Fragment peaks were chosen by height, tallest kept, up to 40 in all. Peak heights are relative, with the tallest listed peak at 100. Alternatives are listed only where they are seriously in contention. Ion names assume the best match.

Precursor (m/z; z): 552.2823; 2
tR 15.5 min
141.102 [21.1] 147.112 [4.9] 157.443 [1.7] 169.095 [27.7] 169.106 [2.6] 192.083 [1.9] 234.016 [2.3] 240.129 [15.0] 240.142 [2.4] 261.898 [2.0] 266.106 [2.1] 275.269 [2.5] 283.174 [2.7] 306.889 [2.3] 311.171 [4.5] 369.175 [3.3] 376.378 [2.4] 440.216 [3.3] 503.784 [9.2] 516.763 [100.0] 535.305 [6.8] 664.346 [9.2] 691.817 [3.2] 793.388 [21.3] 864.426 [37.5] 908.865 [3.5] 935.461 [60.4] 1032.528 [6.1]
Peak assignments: y1 +K = 147.112; y5 = 535.305; y6 +E = 664.346; y7 +E = 793.388; y8 +A = 864.426; y9 +A = 935.461; y10 +P = 1032.528; y10^2 = 516.763; b2 +AP = 169.095; b3 +A = 240.129; b4 +A = 311.171; b5 +E = 440.216; a2 = 141.102; a4 = 283.174; int PAAE = 369.175
ID: APAAEETTSVK
Confidence: 99%
Competing matches: none
Mods: none
Elemental formula: C46H78N12O19
Monoisotopic mass: 1102.5506 Da
Precursor mass error: -0.5 ppm
Explained intensity: 89%
Bond coverage: 7 of 10
Observed mass: 1102.550 Da
Order taken from the database: T7-V10

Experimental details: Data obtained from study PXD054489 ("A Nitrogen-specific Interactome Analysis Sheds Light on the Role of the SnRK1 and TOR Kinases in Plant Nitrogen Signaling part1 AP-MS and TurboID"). Sample organism: Arabidopsis thaliana. Sample conditions: strain: PSB-D cell culture; material: cell suspension culture cells. Digestion of the proteins employed trypsin. MS used: Q Exactive.